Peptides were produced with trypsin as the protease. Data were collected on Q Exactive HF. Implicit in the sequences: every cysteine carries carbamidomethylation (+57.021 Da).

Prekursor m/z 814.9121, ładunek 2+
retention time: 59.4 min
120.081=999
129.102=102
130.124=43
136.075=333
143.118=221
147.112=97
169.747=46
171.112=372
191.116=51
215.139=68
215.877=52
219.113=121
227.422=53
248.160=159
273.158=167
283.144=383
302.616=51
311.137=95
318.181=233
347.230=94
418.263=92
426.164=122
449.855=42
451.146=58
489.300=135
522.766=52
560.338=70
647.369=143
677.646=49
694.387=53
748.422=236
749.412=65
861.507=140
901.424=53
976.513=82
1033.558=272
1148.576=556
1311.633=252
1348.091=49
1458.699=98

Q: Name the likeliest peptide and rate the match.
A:
#1 VAFYDGDLTSAAAVTK [99%]

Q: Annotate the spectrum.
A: 120.081 -> imm. F, 129.102 -> y1-H2O, 136.075 -> imm. Y, 143.118 -> a2, 147.112 -> y1, 171.112 -> b2, 191.116 -> internal-AF-CO, 215.139 -> internal-LT, 219.113 -> internal-AF, 248.160 -> y2, 283.144 -> internal-FY-CO, 311.137 -> internal-FY, 318.181 -> b3, 347.230 -> y3, 418.263 -> y4, 426.164 -> internal-FYD, 451.146 -> internal-YDGD, 489.300 -> y5, 560.338 -> y6, 647.369 -> y7, 748.422 -> y8, 861.507 -> y9, 976.513 -> y10, 1033.558 -> y11, 1148.576 -> y12, 1311.633 -> y13, 1458.699 -> y14